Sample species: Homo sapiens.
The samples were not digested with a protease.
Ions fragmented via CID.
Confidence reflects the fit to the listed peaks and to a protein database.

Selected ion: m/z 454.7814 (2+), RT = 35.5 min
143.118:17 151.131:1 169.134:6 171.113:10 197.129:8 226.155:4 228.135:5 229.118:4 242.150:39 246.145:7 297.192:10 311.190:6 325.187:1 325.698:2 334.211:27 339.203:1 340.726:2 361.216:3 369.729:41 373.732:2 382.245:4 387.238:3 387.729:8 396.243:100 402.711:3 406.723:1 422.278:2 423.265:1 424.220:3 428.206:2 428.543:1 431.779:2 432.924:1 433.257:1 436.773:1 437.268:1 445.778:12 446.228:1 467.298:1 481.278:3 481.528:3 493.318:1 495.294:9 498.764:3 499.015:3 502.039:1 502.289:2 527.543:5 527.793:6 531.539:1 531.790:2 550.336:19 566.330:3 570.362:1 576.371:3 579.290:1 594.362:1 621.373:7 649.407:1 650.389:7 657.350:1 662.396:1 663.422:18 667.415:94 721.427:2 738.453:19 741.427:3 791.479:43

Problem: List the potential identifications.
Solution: GLAPKPVQV
Chance of being right: 99%
Other possibilities: none in contention

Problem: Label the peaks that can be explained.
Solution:
a2+	143.12
internal PV-CO	169.13
b2+	171.11
internal PV	197.13
internal PK	226.16
y2-H2O+	228.14
y2-NH3+	229.12
b3+	242.15
y2+	246.15
internal APK	297.19
internal PVQ	325.19
y6-NH3++	325.70
y6++	334.21
b4+	339.20
y7-NH3++	361.22
y7++	369.73
b8-H2O++	387.24
b8-NH3++	387.73
b8++	396.24
internal PKPV	422.28
prec-H2O++	445.78
b5+	467.30
internal PKPVQ	550.34
y5+	570.36
y6-NH3+	650.39
b7+	663.42
y6+	667.42
y7-NH3+	721.43
y7+	738.45
b8+	791.48

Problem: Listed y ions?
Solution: y2, y5, y6 and y7.

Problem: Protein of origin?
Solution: Neurobeachin-like protein 2 (NBEAL2, Q6ZNJ1), residues 2540 to 2548.